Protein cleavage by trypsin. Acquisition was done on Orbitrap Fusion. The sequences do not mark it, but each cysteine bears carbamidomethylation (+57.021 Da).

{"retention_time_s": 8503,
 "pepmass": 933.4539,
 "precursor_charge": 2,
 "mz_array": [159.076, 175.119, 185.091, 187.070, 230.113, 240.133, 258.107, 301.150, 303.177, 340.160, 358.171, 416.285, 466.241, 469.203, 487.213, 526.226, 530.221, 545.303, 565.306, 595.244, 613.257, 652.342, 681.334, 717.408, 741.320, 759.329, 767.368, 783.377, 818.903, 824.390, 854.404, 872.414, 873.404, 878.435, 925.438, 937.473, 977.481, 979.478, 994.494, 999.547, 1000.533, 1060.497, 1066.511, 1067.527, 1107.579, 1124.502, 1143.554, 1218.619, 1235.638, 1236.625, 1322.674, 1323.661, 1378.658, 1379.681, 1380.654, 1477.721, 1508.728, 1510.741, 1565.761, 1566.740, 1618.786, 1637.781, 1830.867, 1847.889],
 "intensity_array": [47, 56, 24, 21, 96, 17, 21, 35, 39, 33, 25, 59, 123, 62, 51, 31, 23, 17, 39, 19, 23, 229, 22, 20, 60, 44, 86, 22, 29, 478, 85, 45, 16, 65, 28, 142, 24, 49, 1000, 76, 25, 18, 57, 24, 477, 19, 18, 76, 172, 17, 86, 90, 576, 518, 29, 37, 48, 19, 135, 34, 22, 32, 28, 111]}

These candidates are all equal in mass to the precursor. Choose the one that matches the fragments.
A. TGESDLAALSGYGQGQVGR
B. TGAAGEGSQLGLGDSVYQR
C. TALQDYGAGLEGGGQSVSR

Answer: B
The counts of b and y ions that match are 3 for A, 25 for B and 1 for C.

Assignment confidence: 0.99
Annotated peaks: b(2) (159.076) | y(1) (175.119) | internal GE (187.070) | b(3) (230.113) | internal AGE (258.107) | b(4) (301.150) | y(2) (303.177) | b(5)-H2O (340.160) | b(5) (358.171) | y(3) (466.241) | b(6)-H2O (469.203) | b(6) (487.213) | b(7)-H2O (526.226) | y(4) (565.306) | b(8)-H2O (613.257) | y(5) (652.342) | y(13)-H2O 2+ (681.334) | b(9)-H2O (741.320) | b(9) (759.329) | y(6) (767.368) | y(15) 2+ (783.377) | y(16) 2+ (818.903) | y(7) (824.390) | y(17) 2+ (854.404) | b(10) (872.414) | y(8) (937.473) | y(9)-NH3 (977.481) | y(9) (994.494) | y(10) (1107.579) | y(11)-NH3 (1218.619) | y(11) (1235.638) | y(12) (1322.674) | y(13) (1379.681) | y(14) (1508.728) | y(15) (1565.761) | y(16)-H2O (1618.786)